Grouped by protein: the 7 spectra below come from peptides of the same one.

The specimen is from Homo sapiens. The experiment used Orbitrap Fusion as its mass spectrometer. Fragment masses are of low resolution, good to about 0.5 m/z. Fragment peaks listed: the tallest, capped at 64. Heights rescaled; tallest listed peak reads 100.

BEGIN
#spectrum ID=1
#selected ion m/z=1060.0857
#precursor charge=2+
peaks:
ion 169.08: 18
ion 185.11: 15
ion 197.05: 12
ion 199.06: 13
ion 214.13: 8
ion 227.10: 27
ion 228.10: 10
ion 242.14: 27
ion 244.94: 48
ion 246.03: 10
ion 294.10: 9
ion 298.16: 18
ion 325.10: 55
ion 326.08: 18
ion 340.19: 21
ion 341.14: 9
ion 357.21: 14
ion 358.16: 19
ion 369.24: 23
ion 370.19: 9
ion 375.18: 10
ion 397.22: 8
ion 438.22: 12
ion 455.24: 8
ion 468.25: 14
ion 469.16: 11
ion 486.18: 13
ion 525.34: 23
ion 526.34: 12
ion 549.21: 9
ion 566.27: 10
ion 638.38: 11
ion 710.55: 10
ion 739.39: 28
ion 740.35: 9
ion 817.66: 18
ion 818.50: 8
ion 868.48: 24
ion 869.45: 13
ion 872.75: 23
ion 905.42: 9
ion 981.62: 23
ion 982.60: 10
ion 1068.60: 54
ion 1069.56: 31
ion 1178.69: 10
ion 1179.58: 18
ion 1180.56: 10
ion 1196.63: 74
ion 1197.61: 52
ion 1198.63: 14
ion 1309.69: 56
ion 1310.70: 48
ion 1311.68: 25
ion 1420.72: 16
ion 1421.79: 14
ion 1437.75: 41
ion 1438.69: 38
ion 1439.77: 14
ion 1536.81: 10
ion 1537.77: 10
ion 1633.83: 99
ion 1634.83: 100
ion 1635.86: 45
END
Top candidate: EDLQPVQIQSLETLGVLAR[+10.0083]
ID confidence: 99%
Assigned peaks:
| m/z | ion |
|---|---|
| 185.11 | y1 |
| 227.10 | b2-H2O |
| 244.94 | b2 |
| 340.19 | b3-H2O |
| 358.16 | b3 |
| 369.24 | y3 |
| 468.25 | y4 |
| 486.18 | b4 |
| 525.34 | y5 |
| 566.27 | b5-NH3 |
| 638.38 | y6 |
| 710.55 | y13-H2O^2 |
| 739.39 | y7 |
| 740.35 | y7 isotope |
| 817.66 | y15^2 |
| 868.48 | y8 |
| 869.45 | y8 isotope |
| 905.42 | b8-H2O |
| 981.62 | y9 |
| 982.60 | y9 isotope |
| 1068.60 | y10 |
| 1069.56 | y10 isotope |
| 1178.69 | y11-H2O |
| 1179.58 | y11-NH3 |
| 1180.56 | y11-NH3 isotope |
| 1196.63 | y11 |
| 1197.61 | y11 isotope |
| 1309.69 | y12 |
| 1310.70 | y12 isotope |
| 1420.72 | y13-NH3 |
| 1421.79 | y13-NH3 isotope |
| 1437.75 | y13 |
| 1438.69 | y13 isotope |
| 1536.81 | y14 |
| 1537.77 | y14 isotope |
| 1633.83 | y15 |
| 1634.83 | y15 isotope |

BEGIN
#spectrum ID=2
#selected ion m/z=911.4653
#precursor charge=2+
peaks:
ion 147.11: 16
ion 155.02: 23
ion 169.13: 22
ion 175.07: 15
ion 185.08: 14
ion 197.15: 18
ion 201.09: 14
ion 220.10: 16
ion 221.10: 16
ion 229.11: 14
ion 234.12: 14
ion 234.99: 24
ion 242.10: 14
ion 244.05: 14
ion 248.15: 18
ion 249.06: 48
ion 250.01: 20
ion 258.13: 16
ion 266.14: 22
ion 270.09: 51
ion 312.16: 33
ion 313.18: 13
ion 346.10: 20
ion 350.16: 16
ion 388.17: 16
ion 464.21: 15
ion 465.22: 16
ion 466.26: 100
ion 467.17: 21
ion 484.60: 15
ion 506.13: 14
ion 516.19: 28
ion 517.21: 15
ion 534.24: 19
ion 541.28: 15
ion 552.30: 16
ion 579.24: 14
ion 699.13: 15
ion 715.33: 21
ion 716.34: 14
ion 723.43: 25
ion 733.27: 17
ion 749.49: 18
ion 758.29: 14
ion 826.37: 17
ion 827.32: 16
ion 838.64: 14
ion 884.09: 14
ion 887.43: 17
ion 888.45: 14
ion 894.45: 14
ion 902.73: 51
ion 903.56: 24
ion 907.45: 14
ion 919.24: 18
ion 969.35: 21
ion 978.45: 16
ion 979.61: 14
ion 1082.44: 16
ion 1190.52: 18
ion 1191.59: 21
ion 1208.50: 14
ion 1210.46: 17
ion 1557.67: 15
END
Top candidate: QHTDSFQAALGSLPVDK[+8.0142]
ID confidence: 99%
Assigned peaks:
| m/z | ion |
|---|---|
| 155.02 | y1 |
| 248.15 | b2-H2O |
| 249.06 | b2-NH3 |
| 266.14 | b2 |
| 270.09 | y2 |
| 350.16 | b3-NH3 |
| 464.21 | b4-H2O |
| 465.22 | b4-NH3 |
| 466.26 | y4 |
| 467.17 | y4 isotope |
| 541.28 | a5 or b10-H2O^2 |
| 579.24 | y5 or b11^2 |
| 716.34 | b6 |
| 723.43 | y7 |
| 826.37 | b7-H2O |
| 887.43 | a8 |
| 902.73 | precursor-H2O^2 |
| 907.45 | y9 |
| 969.35 | b9-NH3 |
| 978.45 | y10 |
| 1082.44 | b10-NH3 |

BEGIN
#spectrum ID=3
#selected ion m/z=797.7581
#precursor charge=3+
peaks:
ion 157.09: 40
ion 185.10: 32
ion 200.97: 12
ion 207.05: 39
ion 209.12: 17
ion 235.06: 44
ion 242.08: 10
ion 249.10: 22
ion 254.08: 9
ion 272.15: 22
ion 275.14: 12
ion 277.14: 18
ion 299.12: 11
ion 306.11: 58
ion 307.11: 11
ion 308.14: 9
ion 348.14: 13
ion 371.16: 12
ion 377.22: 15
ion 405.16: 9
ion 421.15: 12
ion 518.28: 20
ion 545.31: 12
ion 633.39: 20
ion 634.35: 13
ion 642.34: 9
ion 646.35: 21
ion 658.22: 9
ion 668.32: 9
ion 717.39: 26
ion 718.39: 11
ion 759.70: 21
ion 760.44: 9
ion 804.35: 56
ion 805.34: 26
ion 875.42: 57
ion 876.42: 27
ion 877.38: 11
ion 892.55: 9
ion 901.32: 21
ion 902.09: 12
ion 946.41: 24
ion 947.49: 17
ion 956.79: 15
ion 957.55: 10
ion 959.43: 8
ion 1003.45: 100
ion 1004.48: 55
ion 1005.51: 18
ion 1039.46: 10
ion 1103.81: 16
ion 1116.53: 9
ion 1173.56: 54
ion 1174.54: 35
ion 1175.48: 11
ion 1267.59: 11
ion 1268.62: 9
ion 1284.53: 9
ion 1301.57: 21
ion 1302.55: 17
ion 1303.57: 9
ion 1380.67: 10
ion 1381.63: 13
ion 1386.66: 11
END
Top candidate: SFAVGTLAETIQGLGAASAQFVSR[+10.0083]
ID confidence: 99%
Assigned peaks:
| m/z | ion |
|---|---|
| 185.10 | y1 |
| 207.05 | a2 |
| 235.06 | b2 |
| 254.08 | y2-H2O |
| 272.15 | y2 |
| 306.11 | b3 |
| 371.16 | y3 |
| 377.22 | a4 |
| 405.16 | b4 |
| 518.28 | y4 |
| 545.31 | b6-H2O |
| 642.34 | y13-H2O^2 |
| 646.35 | y5 |
| 658.22 | b7-H2O |
| 717.39 | y6 |
| 718.39 | y6 isotope |
| 804.35 | y7 |
| 805.34 | y7 isotope |
| 875.42 | y8 |
| 946.41 | y9 |
| 947.49 | y9 isotope |
| 959.43 | b10-H2O |
| 1003.45 | y10 |
| 1004.48 | y10 isotope |
| 1116.53 | y11 |
| 1173.56 | y12 |
| 1174.54 | y12 isotope |
| 1301.57 | y13 |
| 1302.55 | y13 isotope |

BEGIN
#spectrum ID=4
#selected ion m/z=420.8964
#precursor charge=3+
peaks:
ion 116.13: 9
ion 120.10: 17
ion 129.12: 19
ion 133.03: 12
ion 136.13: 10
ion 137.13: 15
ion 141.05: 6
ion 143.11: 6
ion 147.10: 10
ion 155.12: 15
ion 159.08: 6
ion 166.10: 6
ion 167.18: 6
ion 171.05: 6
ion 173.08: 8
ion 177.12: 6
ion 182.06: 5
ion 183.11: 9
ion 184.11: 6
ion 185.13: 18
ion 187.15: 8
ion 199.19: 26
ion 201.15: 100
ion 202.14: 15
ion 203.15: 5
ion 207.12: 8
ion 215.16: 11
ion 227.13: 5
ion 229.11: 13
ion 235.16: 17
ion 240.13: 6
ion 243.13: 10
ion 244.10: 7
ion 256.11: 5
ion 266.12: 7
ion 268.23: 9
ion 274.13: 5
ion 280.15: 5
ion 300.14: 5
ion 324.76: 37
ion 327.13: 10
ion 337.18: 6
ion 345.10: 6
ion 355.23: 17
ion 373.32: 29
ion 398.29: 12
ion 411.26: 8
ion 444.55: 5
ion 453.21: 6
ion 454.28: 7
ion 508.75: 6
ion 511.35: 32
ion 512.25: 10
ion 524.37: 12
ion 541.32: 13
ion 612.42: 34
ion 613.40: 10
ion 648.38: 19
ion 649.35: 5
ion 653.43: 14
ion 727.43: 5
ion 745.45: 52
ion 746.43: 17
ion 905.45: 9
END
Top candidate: LLEC[+57.0215]PHLNVR[+10.0083]
ID confidence: 99%
Assigned peaks:
| m/z | ion |
|---|---|
| 167.18 | y1-H2O |
| 185.13 | y1 |
| 199.19 | a2 |
| 227.13 | b2 |
| 324.76 | y5^2 |
| 373.32 | y6^2 |
| 398.29 | y3 |
| 453.21 | y7^2 |
| 508.75 | y8-H2O^2 |
| 511.35 | y4 |
| 512.25 | y4 isotope |
| 648.38 | y5 |
| 649.35 | y5 isotope |
| 745.45 | y6 |
| 746.43 | y6 isotope |
| 905.45 | y7 |

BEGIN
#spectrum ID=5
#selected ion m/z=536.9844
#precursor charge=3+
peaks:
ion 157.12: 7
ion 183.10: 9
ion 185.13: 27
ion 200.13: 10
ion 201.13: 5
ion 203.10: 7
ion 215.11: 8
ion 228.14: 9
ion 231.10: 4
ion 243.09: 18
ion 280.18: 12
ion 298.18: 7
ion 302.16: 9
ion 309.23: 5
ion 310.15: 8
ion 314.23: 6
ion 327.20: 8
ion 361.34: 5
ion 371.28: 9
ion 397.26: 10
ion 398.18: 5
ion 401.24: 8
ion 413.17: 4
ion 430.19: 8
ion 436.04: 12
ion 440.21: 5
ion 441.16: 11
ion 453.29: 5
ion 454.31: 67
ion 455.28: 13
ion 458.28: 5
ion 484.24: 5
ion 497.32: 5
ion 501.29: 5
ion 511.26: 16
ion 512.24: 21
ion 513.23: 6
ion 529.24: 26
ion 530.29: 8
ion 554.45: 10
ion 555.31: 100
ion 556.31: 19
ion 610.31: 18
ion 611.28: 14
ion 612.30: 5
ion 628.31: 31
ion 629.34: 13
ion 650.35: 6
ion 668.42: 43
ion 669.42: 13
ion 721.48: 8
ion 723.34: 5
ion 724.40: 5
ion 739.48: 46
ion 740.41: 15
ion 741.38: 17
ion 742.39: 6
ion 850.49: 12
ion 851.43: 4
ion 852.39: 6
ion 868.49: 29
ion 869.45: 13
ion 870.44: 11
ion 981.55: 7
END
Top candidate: QVVMAVLEALTGVLR[+10.0083]
ID confidence: 99%
Assigned peaks:
| m/z | ion |
|---|---|
| 185.13 | y1 |
| 200.13 | a2 |
| 228.14 | b2 |
| 280.18 | y2-H2O |
| 298.18 | y2 |
| 309.23 | b3-H2O |
| 310.15 | b3-NH3 |
| 327.20 | b3 |
| 361.34 | y7-H2O^2 |
| 371.28 | b7^2 |
| 397.26 | y3 |
| 430.19 | a4 |
| 436.04 | b8^2 |
| 440.21 | b4-H2O |
| 441.16 | b4-NH3 |
| 454.31 | y4 |
| 455.28 | y4 isotope |
| 458.28 | b4 |
| 501.29 | a5 |
| 511.26 | b5-H2O |
| 512.24 | b5-NH3 |
| 513.23 | b5-NH3 isotope |
| 529.24 | b5 |
| 530.29 | b5 isotope |
| 555.31 | y5 |
| 556.31 | y5 isotope |
| 610.31 | b6-H2O |
| 628.31 | b6 |
| 629.34 | b6 isotope |
| 650.35 | y6-H2O |
| 668.42 | y6 |
| 669.42 | y6 isotope |
| 721.48 | y7-H2O |
| 739.48 | y7 |
| 740.41 | y7 isotope |
| 741.38 | b7 |
| 742.39 | b7 isotope |
| 850.49 | y8-H2O |
| 868.49 | y8 |
| 869.45 | y8 isotope |
| 981.55 | y9 |

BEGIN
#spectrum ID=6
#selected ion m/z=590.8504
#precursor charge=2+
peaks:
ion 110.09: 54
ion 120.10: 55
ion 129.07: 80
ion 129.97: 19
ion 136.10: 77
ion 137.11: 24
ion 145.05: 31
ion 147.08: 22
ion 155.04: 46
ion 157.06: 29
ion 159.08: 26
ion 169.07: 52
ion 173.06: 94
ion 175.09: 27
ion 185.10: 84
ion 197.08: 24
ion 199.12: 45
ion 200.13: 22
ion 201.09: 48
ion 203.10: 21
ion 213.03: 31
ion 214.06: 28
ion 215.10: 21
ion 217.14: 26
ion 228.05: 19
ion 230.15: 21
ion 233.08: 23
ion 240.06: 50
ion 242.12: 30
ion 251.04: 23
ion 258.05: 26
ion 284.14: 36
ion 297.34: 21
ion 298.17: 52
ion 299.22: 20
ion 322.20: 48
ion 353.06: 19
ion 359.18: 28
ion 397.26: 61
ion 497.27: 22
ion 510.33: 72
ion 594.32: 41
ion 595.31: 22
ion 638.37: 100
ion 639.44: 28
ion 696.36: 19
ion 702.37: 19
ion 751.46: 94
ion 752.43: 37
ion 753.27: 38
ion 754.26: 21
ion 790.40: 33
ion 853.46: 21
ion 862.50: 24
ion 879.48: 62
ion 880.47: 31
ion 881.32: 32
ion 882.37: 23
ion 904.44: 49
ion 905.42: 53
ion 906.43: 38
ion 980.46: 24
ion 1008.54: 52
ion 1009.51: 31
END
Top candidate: ATEQLQIVLR[+10.0083]
ID confidence: 99%
Assigned peaks:
| m/z | ion |
|---|---|
| 145.05 | a2 |
| 155.04 | b2-H2O |
| 173.06 | b2 |
| 185.10 | y1 |
| 284.14 | b3-H2O |
| 298.17 | y2 |
| 397.26 | y3 |
| 510.33 | y4 |
| 638.37 | y5 |
| 639.44 | y5 isotope |
| 751.46 | y6 |
| 752.43 | y6 isotope |
| 862.50 | y7-NH3 |
| 879.48 | y7 |
| 880.47 | y7 isotope |
| 1008.54 | y8 |
| 1009.51 | y8 isotope |

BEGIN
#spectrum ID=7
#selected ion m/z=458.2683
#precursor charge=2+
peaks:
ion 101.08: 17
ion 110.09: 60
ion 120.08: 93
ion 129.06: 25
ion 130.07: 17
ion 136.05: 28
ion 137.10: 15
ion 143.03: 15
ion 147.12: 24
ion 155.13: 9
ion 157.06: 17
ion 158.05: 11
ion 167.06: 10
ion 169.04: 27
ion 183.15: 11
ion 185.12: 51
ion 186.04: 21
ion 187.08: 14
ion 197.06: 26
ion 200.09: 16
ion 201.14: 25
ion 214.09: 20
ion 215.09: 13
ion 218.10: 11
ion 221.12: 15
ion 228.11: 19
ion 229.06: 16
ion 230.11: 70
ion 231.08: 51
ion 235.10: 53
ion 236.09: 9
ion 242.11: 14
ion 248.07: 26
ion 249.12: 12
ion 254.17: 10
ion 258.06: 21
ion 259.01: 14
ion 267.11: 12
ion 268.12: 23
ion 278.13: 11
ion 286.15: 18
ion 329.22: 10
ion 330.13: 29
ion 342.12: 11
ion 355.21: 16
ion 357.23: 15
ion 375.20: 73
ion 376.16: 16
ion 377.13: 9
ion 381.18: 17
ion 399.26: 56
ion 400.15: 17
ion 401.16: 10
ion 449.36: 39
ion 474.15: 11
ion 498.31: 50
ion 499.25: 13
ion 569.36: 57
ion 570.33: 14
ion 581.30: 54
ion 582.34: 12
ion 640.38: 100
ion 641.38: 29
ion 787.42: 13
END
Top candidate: QFAAVLTR[+10.0083]
ID confidence: 99%
Assigned peaks:
| m/z | ion |
|---|---|
| 101.08 | a1 |
| 120.08 | imm F |
| 167.06 | y1-H2O |
| 185.12 | y1 |
| 248.07 | a2 |
| 258.06 | b2-H2O |
| 268.12 | y2-H2O |
| 286.15 | y2 |
| 329.22 | b3-H2O |
| 330.13 | b3-NH3 |
| 399.26 | y3 |
| 449.36 | precursor-H2O^2 |
| 498.31 | y4 |
| 569.36 | y5 |
| 570.33 | y5 isotope |
| 640.38 | y6 |
| 641.38 | y6 isotope |
| 787.42 | y7 |

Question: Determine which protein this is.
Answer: Importin-4 (IPO4, Q8TEX9).

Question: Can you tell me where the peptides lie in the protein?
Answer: ATEQLQIVLR (24-33), QFAAVLTR (55-62), EDLQPVQIQSLETLGVLAR (535-553), LLECPHLNVR (705-714), QVVMAVLEALTGVLR (766-780), SFAVGTLAETIQGLGAASAQFVSR (876-899), QHTDSFQAALGSLPVDK (1054-1070).

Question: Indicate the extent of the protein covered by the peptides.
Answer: covered=103; length=1081 residues; coverage=10%